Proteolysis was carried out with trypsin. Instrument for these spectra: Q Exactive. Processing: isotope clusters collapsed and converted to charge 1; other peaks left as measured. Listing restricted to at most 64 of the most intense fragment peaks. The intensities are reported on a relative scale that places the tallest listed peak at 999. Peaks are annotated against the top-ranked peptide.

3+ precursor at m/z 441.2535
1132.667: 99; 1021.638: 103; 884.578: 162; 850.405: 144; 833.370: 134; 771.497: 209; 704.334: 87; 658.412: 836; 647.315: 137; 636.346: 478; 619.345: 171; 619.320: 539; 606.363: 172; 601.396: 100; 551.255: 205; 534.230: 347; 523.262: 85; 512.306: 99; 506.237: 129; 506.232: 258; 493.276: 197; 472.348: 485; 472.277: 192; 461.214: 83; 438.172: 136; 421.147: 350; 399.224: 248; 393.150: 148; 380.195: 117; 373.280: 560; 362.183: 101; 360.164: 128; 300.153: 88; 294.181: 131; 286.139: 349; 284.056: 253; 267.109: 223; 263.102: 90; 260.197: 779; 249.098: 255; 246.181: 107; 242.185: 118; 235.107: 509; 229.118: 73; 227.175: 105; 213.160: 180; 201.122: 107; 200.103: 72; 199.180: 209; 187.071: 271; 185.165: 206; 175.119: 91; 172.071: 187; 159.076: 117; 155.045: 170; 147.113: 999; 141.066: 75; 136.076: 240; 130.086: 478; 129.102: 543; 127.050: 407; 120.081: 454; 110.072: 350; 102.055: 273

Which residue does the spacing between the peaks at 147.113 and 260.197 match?
Measured gap 113.084 versus residue mass 113.084: a match to leucine or isoleucine (L/I).

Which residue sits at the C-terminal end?
Lysine, K.

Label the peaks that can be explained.
147.11 y1
260.20 y2
373.28 y3
472.35 y4
601.40 y5
658.41 y6
771.50 y7
884.58 y8
1021.64 y9
172.07 b2
438.17 b4
551.26 b5
850.41 b8
129.10 y1-H2O
130.09 y1-NH3
242.19 y2-H2O
1132.67 y10-H2O
155.05 b2-NH3
421.15 b4-NH3
534.23 b5-NH3
647.32 b6-NH3
704.33 b7-NH3
833.37 b8-NH3
523.26 a5
159.08 internal GE-CO
185.17 internal VL-CO
187.07 internal GE
199.18 internal LL-CO
201.12 internal EV-CO
213.16 internal VL
227.18 internal LL
229.12 internal EV
249.10 internal EH-H2O
267.11 internal EH
286.14 internal GEV
300.15 internal LGE
362.18 internal EHL-H2O
380.20 internal EHL
399.22 internal LGEV
493.28 internal EHLL
102.06 E immonium
110.07 H immonium

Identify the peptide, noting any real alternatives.
GNEHLLGEVLLK
How sure: 0.99

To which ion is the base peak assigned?
m/z 147.113 is y1: the last residue (K), charge 1+.

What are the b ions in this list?
b2, b4, b5 and b8.

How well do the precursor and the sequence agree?
The calculated m/z is 441.2540, so the error is -1.1 ppm.